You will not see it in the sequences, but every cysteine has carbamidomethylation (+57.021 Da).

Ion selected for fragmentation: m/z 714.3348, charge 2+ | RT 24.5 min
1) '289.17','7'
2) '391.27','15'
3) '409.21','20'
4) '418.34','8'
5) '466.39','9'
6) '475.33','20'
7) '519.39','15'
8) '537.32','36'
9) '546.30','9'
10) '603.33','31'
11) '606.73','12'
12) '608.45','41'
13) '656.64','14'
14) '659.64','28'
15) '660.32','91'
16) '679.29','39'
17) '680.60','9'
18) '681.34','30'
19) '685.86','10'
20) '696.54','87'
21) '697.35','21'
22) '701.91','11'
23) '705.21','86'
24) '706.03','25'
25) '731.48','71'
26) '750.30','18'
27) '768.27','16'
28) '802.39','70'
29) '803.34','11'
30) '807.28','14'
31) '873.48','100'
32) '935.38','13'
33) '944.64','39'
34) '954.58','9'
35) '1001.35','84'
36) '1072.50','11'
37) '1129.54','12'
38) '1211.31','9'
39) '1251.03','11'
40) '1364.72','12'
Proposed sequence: GPGSGAGAAAAGGAGEGGR - secure
Chemical formula: C55H90N22O23
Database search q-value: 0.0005
Measured neutral mass: 1426.655 Da
Peptide ends: one end was not made by the enzyme
Fragment ions:
289.17  y3
418.34  y4
475.33  y5
546.30  y6
603.33  y7
660.32  y8
731.48  y9
802.39  y10
873.48  y11
944.64  y12
1001.35  y13
1072.50  y14
1129.54  y15
685.86  y18++
768.27  b11
409.21  b6-H2O
679.29  b10-H2O
750.30  b11-H2O
935.38  b14-H2O
705.21  parent-H2O++
803.34  y10 isotope

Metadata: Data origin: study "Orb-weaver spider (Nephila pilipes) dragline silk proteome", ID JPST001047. The sample analysed here came from Nephila pilipes. Sample details: material: dragline silk. The peptides come from proteins digested with trypsin. Instrument for these spectra: LTQ Orbitrap. The fragment scans are low resolution (about ±0.5 m/z).